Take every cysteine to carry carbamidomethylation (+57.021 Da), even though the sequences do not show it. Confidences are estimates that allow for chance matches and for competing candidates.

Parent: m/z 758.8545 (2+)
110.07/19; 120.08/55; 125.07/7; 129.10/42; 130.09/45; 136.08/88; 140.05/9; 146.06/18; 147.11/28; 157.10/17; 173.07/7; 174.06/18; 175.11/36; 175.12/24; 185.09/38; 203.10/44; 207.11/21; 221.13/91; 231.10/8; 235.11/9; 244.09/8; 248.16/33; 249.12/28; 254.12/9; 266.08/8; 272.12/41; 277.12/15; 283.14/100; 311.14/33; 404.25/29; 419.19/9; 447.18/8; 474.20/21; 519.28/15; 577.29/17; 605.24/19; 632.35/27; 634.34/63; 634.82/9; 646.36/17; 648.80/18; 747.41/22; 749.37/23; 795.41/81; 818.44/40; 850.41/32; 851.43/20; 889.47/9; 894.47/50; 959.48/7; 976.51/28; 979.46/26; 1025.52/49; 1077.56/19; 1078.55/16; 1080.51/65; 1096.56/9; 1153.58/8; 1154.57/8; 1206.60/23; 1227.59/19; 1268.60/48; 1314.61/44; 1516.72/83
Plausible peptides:
1. TTSFTETTEDGVTK: 99%
Modified residues: none | Formula: C63H101N15O28 | Calculated monoisotopic mass: 1515.6940 Da | Intensity explained: 34% | Bonds covered: 10 of 13 | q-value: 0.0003 | From protein: Uncharacterized protein (NEMVEDRAFT_v1g248893, A7TCV6) | Protein positions: 171-184 | Taxon: Nematostella vectensis | Order not shown by the fragments: T8-E9, G11-V12
Fragment assignments: 147.11: y1 | 248.16: y2 | 404.25: y4 | 519.28: y5 | 749.37: y7 | 850.41: y8 | 979.46: y9 | 1080.51: y10 | 1227.59: y11 | 1314.61: y12 | 203.10: b2 | 129.10: y1-H2O | 130.09: y1-NH3 | 648.80: y12-H2O(2+) | 185.09: b2-H2O | 272.12: b3-H2O | 419.19: b4-H2O | 175.11: a2 | 120.08: F immonium

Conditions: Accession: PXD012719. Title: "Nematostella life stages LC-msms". Source species: Nematostella vectensis. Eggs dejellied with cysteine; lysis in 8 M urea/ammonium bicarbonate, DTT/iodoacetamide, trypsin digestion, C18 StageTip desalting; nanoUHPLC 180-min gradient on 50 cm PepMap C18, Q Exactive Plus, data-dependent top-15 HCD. The peptides result from digestion with trypsin. Peaks come from MaxQuant's processed lists, in which most multiply charged fragments are given as 1+.